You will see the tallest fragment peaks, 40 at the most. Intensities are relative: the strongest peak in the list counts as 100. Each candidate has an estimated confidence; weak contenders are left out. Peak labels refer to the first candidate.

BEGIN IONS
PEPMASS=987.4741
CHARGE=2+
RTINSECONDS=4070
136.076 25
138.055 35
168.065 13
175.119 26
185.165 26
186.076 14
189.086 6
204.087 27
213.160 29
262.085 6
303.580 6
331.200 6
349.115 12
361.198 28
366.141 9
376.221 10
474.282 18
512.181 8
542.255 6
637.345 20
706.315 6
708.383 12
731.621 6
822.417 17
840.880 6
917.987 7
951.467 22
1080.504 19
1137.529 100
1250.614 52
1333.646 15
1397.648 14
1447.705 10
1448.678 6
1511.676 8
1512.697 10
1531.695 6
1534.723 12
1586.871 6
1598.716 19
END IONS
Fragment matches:
m/z 136.076: imm(Y)
m/z 175.119: y1
m/z 185.165: a2
m/z 213.160: b2
m/z 262.085: internal NM[Oxidation]
m/z 349.115: internal SNM[Oxidation]
m/z 361.198: y2
m/z 376.221: b3
m/z 474.282: y3
m/z 512.181: internal YSNM[Oxidation]
m/z 637.345: y4
m/z 706.315: b6-H2O
m/z 708.383: y5
m/z 822.417: y6
m/z 951.467: y7
m/z 1080.504: y8
m/z 1137.529: y9
m/z 1250.614: y10
m/z 1333.646: y11-CH4SO
m/z 1397.648: y11
m/z 1534.723: y13-CH4SO
m/z 1598.716: y13
Best match: VLYSNM[Oxidation]LGEENAYLWR (confidence 0.99)
Modifications: oxidation on M6; Chemical formula: C89H132N22O27S; Calculated mass: 1972.9353 Da; Precursor mass error: -0.8 ppm; Bond coverage: 13 of 15; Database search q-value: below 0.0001; Protein match: Solute carrier family 25 member 3 (SLC25A3, P12234); Residues: 146-161; Protein's organism: Bos taurus; Measured neutral mass: 1972.934 Da

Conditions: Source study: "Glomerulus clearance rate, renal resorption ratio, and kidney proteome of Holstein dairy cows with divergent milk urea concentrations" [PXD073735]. The sample was obtained from Bos taurus. The sample: strain: German Holstein; material: kidney cortex and medulla; medium: total mixed ration, 15% crude protein. Proteolysis was carried out with trypsin. Analysis was carried out on Q Exactive HF.